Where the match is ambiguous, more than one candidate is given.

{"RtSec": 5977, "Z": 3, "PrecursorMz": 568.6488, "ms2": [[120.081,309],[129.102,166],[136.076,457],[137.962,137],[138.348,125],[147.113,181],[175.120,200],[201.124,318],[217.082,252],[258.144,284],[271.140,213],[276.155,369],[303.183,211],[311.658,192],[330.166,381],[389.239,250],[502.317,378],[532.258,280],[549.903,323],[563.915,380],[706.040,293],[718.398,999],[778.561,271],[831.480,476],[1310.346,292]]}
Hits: {"AAQNFIDLLSEIIEK": "99%"}
Chemical formula: C77H126N18O25; Intensity explained: 63%; Cleavages seen: 8 of 14; Order not fixed by the main ion series: A1-Q3, N4-F5, I6-L8, S10-E11
Assigned peaks: 147.113 is y1; 276.155 is y2; 389.239 is y3; 502.317 is y4; 718.398 is y6; 831.480 is y7; 271.140 is b3; 532.258 is b5; 129.102 is y1-H2O; 258.144 is y2-H2O; 201.124 is internal LS; 217.082 is internal SE; 330.166 is internal LSE; 120.081 is imm F

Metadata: Digestion protease: trypsin. Fragmentation technique: HCD.